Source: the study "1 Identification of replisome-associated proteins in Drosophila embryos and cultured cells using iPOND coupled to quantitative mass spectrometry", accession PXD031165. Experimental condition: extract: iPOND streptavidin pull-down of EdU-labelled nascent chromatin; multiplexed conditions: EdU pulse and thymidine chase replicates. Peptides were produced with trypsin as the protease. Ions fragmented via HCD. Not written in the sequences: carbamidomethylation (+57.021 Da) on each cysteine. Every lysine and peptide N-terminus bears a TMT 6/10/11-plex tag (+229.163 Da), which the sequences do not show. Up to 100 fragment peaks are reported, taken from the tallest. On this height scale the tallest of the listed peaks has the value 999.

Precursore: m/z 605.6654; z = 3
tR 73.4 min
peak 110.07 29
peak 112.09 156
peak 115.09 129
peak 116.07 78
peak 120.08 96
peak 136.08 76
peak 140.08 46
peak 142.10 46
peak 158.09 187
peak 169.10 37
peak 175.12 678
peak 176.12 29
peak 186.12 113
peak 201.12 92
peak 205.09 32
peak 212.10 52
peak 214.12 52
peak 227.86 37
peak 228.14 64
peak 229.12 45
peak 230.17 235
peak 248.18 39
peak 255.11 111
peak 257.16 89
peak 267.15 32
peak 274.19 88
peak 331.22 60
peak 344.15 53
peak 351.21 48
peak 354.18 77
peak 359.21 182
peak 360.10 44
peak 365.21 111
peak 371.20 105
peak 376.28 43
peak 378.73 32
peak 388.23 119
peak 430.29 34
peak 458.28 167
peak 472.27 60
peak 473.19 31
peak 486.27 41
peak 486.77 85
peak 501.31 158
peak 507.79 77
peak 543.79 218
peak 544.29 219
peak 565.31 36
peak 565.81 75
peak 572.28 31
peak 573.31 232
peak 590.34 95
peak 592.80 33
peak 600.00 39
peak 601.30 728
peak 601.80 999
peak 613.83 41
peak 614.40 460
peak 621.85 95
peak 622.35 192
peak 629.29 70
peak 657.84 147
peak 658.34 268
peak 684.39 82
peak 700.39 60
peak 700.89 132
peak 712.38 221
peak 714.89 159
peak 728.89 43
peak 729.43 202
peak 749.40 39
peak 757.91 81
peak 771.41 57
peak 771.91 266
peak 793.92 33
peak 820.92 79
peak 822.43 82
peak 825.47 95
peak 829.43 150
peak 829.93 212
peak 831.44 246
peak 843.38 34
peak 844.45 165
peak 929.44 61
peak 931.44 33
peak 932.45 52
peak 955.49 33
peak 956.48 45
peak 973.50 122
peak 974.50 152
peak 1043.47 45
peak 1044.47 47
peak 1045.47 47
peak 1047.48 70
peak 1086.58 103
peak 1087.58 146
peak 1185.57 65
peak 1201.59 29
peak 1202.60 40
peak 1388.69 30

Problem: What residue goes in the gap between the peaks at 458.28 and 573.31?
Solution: Between the peaks lies a gap of 115.03, matching aspartate (D), for which the residue mass is 115.03.

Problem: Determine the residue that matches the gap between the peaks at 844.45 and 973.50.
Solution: The interval measures 129.05 and matches glutamate (E), residue mass 129.04.

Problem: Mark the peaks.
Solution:
175.12  y1
274.19  y2
388.23  y3
501.31  y4
614.40  y5
729.43  y6
844.45  y7
973.50  y8
621.85  y10^2
728.89  y12^2
359.21  b1
458.28  b2
573.31  b3
365.21  b4^2
486.27  b6^2
543.79  b7^2
1201.59  b8
601.30  b8^2
657.84  b9^2
771.41  b11^2
158.09  y1-NH3
257.16  y2-NH3
371.20  y3-NH3
955.49  y8-H2O
712.38  b4-NH3
825.47  b5-NH3
331.22  a1
430.29  a2
186.12  int(NV-CO)
201.12  int(DL-CO)
214.12  int(NV)
228.14  int(LN)
229.12  int(DL)
344.15  int(DDL)
360.10  int(EDD)
473.19  int(LEDD)
112.09  imm(R-NH3)
230.17  intact tag
544.29  b7^2 iso1
601.80  b8^2 iso1
1202.60  b8 iso1

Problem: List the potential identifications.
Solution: EVDRLEDDLLNVR, probability 0.99

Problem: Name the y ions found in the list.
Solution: y1, y2, y3, y4, y5, y6, y7, y8, y10 and y12.